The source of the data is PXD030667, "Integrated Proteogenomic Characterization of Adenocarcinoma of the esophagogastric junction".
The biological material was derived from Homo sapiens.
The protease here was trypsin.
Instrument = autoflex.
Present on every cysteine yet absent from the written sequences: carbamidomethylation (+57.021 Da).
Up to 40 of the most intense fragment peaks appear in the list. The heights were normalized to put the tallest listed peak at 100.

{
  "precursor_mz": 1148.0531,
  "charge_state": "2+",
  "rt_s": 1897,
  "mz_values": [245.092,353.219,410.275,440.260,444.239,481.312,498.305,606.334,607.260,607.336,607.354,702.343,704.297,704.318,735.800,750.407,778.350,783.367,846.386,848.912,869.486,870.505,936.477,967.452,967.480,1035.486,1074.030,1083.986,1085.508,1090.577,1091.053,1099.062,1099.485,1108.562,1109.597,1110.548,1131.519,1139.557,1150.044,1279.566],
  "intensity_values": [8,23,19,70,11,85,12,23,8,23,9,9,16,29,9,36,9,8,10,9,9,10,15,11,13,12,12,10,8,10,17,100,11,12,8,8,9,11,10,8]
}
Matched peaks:
m/z 440.260: y4
m/z 607.260: y5
m/z 704.318: y6
m/z 1035.486: y21^2
m/z 410.275: b4
m/z 481.312: b5
m/z 750.407: b8
m/z 936.477: b10
m/z 606.334: y6-98
m/z 1099.062: prec-98^2
m/z 1139.557: prec-17^2
m/z 353.219: PLAA internal
Proposed peptide: KPLAAPGDGEGLGQTAQPS[Phospho]PPAR
Confidence in the match: 0.90
Chemical formula: C95H156N29O35P
Calculated monoisotopic mass: 2294.1056 Da
Explained intensity: 59%
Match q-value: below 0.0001